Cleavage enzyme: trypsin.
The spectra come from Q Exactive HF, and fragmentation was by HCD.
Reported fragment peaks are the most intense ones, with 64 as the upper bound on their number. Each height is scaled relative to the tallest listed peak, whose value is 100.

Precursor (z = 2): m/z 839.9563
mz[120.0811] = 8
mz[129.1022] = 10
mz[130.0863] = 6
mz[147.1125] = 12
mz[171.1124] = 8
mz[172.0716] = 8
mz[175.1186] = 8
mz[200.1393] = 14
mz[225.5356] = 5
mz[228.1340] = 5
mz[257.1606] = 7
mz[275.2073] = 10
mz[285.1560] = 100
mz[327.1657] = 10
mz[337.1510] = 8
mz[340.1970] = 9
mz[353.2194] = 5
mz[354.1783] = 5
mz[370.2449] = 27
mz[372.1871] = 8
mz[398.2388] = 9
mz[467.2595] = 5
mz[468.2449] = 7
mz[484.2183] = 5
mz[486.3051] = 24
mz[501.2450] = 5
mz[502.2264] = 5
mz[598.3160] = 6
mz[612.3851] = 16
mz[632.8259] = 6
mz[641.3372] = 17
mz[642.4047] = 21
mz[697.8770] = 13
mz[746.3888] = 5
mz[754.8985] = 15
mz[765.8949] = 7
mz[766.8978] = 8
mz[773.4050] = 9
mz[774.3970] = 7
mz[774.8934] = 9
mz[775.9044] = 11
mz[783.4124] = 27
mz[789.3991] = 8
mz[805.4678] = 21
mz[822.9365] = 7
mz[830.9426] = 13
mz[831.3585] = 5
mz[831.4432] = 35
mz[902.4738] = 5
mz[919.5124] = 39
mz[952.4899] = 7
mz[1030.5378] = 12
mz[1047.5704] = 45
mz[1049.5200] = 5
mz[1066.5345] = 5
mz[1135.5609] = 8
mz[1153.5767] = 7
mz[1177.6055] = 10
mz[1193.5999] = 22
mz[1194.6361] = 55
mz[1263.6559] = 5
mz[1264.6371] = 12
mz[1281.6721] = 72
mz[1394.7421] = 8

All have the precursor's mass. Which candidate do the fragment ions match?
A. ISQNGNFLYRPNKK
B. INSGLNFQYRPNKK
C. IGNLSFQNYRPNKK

Answer: C
How many b and y ions does each candidate match? 8 for A, 13 for B and 19 for C.

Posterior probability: 0.99
Peak labels: 120.0811 -> Imm-F, 129.1022 -> y1-18, 130.0863 -> y1-17, 147.1125 -> y1, 171.1124 -> b2, 172.0716 -> internal GN, 200.1393 -> internal NL-28, 228.1340 -> internal NL, 257.1606 -> a3, 275.2073 -> y2, 285.1560 -> b3, 340.1970 -> internal PNK, 370.2449 -> a4, 372.1871 -> internal GNLS, 398.2388 -> b4, 467.2595 -> b5-18, 468.2449 -> b5-17, 486.3051 -> y4, 632.8259 -> y10-17(2+), 641.3372 -> y10(2+), 642.4047 -> y5, 697.8770 -> y11(2+), 746.3888 -> y12-17(2+), 754.8985 -> y12(2+), 766.8978 -> b13(2+), 774.3970 -> y13-18(2+), 774.8934 -> y13-17(2+), 783.4124 -> y13(2+), 805.4678 -> y6, 830.9426 -> precursor-18(2+), 831.4432 -> precursor-17(2+), 902.4738 -> y7-17, 919.5124 -> y7, 1030.5378 -> y8-17, 1047.5704 -> y8, 1177.6055 -> y9-17, 1193.5999 -> b10, 1194.6361 -> y9, 1263.6559 -> y10-18, 1264.6371 -> y10-17, 1281.6721 -> y10, 1394.7421 -> y11